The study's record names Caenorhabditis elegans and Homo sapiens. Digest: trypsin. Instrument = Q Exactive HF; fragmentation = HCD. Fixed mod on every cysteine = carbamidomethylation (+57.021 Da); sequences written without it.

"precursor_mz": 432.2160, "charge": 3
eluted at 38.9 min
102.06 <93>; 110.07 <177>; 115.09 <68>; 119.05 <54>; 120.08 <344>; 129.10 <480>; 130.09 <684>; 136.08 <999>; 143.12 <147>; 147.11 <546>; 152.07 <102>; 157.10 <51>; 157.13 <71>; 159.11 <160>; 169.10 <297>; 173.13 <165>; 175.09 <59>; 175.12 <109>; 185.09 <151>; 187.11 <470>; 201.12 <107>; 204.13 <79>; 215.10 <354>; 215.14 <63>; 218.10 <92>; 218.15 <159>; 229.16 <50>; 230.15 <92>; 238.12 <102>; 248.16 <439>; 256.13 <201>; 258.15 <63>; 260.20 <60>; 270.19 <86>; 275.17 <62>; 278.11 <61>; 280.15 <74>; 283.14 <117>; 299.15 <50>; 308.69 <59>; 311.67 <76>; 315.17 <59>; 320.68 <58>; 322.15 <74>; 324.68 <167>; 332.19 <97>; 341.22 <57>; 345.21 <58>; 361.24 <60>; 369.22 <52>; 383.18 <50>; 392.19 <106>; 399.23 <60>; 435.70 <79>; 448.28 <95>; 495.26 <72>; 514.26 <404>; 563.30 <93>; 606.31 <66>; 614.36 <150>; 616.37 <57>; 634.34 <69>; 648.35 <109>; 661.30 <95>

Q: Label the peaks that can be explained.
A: y1 147.11; y2 248.16; y3 361.24; y4 448.28; y5 563.30; y6 634.34; b2 270.19; b3 399.23; b4 514.26; b5 661.30; y1-H2O 129.10; y1-NH3 130.09; y2-H2O 230.15; immonium E 102.06

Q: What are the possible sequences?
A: {"RLEDM(+15.99)ADSITK": "99%"}

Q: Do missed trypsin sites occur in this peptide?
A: Cleavage did not occur after R1; the total is 1.

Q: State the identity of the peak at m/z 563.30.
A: The peak at m/z 563.30 comes from y5, that is, the last 5 residues (DSITK), charge 1+.

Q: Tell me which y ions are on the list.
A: y1, y2, y3, y4, y5 and y6.

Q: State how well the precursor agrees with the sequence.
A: The error is +2.1 ppm, given a calculated m/z of 432.2151.